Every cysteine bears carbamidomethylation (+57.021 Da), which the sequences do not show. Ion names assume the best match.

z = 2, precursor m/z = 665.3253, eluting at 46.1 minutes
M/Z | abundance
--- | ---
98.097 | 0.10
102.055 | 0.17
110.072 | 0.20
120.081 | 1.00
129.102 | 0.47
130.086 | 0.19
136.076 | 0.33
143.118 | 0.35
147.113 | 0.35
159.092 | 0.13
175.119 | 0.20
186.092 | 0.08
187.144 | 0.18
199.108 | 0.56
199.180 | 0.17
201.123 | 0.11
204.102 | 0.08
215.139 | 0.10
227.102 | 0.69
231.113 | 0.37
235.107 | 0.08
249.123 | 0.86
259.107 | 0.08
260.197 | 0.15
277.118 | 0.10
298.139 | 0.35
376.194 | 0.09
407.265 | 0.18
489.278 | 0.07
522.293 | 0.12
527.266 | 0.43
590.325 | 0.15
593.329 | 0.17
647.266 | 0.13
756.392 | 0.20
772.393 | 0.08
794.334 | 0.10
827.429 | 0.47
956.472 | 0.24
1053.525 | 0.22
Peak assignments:
  102.055 a1
  120.081 immonium F
  129.102 y1-H2O
  130.086 y1-NH3
  136.076 immonium Y
  147.113 y1
  199.108 int PE-CO
  227.102 int PE
  235.107 int AY
  249.123 a2
  259.107 b2-H2O
  260.197 y2
  277.118 b2
  298.139 int PEA
  407.265 y3
  522.293 y4
  527.266 y9 2+
  593.329 y5
  647.266 int PEAYAD
  756.392 y6
  827.429 y7
  956.472 y8
  1053.525 y9
Candidates, best first: {"EFPEAYADFLK": "99%"}
Elemental formula: C64H88N12O19 | Precursor error: +5.4 ppm | Share of listed intensity explained: 75% | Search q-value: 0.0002 | Organism: Roseburia intestinalis | Order not fixed by the main ion series: E1-F2

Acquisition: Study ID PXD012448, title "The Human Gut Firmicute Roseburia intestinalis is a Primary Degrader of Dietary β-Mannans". Sample origin: Roseburia intestinalis L1-82. Digestion was done with trypsin. Fragmentation by HCD; spectra measured on Q Exactive.